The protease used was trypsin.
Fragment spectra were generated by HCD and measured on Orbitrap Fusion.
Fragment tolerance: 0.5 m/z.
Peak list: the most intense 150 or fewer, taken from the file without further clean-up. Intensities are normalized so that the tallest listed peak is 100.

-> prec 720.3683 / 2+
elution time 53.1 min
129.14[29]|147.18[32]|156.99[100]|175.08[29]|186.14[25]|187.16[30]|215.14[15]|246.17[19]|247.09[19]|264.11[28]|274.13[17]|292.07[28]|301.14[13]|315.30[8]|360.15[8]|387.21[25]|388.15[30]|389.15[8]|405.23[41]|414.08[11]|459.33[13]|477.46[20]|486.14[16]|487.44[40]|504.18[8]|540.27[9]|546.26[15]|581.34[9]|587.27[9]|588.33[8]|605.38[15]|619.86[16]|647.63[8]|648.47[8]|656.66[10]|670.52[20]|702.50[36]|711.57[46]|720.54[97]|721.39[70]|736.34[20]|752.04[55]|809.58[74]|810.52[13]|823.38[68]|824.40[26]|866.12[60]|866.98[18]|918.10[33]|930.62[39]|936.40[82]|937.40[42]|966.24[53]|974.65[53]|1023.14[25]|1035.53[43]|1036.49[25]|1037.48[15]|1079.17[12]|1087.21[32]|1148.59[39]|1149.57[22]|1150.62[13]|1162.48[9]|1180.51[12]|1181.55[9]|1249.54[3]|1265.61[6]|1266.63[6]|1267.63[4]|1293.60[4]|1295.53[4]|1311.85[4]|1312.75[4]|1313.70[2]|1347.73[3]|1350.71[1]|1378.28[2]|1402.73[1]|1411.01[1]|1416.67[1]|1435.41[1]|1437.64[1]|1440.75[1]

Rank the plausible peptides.
QYLVLSMQSSQR (confidence 99%)

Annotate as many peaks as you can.
936.40 [y8], 823.38 [y7], 711.57 [parent-H2O++], 1035.53 [y9], 937.40 [y8 isotope], 405.23 [b3], 1148.59 [y10], 388.15 [b3-NH3], 175.08 [y1], 264.11 [a2], 292.07 [b2], 824.40 [y7 isotope], 387.21 [b3-H2O], 1036.49 [y9 isotope], 1149.57 [y10 isotope], 736.34 [y6], 274.13 [b2-H2O], 605.38 [y5], 587.27 [y5-H2O], 389.15 [b3-NH3 isotope], 504.18 [b4], 1265.61 [b11], 1293.60 [y11-H2O], 1312.75 [y11 isotope], 1311.85 [y11]

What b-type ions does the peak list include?
b2, b3, b4 and b11.

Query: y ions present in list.
y1, y5, y6, y7, y8, y9, y10 and y11.